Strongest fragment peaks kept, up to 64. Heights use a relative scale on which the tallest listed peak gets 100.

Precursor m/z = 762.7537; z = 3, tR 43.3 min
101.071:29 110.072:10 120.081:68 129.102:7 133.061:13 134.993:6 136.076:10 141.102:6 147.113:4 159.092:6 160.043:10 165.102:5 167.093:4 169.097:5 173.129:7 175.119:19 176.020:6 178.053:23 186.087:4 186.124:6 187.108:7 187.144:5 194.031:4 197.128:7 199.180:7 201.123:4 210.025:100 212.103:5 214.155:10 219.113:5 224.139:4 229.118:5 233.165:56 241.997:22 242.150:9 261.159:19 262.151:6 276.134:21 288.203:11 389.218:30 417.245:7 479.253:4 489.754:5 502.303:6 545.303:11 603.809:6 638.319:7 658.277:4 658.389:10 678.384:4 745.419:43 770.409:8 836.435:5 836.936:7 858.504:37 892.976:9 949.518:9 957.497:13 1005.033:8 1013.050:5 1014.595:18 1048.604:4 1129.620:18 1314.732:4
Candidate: IFQLLDQNK[Carbamidomethyl]DGVISLQELR 75% / IFQLLD[Carbamidomethyl]QNKDGVISLQELR 10%
Too few site-determining ions to place the modification firmly.
Protein: EF-hand domain-containing protein (BOX15_Mlig030782g1, A0A267H1V9)
Neutral mass: 2285.239 Da
Fragment matches, taking the likeliest candidate: 175.119 y1 +R; 288.203 y2 +L; 417.245 y3 +E; 545.303 y4 +Q; 658.389 y5 +L; 745.419 y6 +S; 858.504 y7 +I; 1014.595 y9 +GV; 1129.620 y10 +D; 1314.732 y11 +K[Carbamidomethyl]; 836.435 y14^2+ +DQN; 892.976 y15^2+ +L; 949.518 y16^2+ +L; 261.159 b2 +IF; 389.218 b3 +Q; 502.303 b4 +L; 770.409 y13-17^2+; 1005.033 y17-17^2+; 233.165 a2; 173.129 internal IS-28; 201.123 internal IS; 214.155 internal QL-28; 229.118 internal LD; 242.150 internal QL; 276.134 internal FQ; 101.071 immonium Q; 120.081 immonium F; 836.936 y14^2+ M+1

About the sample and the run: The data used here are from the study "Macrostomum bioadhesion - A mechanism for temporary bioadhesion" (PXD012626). Taxonomy: Macrostomum lignano. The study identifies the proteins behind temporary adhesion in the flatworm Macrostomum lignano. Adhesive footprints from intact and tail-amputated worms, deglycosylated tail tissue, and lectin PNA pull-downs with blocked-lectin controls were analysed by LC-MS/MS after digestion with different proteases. Conditions of this sample: strain: DV1; material: adhesive footprints. The proteins had been digested by trypsin. Setup: Q Exactive, HCD.